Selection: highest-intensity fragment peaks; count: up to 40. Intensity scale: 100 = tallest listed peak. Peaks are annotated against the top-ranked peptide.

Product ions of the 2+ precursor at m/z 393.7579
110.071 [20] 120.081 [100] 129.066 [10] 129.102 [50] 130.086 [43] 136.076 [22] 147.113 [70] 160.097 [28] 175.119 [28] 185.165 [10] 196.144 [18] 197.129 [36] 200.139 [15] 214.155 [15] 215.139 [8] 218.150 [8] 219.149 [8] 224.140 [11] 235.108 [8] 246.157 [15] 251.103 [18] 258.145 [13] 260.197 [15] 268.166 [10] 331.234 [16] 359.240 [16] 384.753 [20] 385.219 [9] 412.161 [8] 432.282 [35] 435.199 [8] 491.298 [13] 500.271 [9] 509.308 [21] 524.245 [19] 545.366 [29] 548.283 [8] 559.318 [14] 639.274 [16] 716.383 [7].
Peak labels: 147.11 = y1+, 260.20 = y2+, 331.23 = y3+, 432.28 = y4+, 545.37 = y5+, 129.10 = y1-H2O+, 130.09 = y1-NH3+, 224.14 = b2-H2O+, 509.31 = b5-H2O+, 214.16 = a2+, 384.75 = prec-H2O++
Best match: QIITAIK - very strong
Precursor error: +0.2 ppm
Bond coverage: 5 of 6
From protein: RNA polymerase sporulation sigma factor SigH (sigH, A0A857DFN5)
Residues: 98-104
Species: Dehalobacter restrictus
Observed mass: 785.501 Da

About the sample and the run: The sample comes from Dehalobacter restrictus. The peptides result from digestion with trypsin. Note that the data were acquired on Orbitrap Exploris 480 with HCD fragmentation.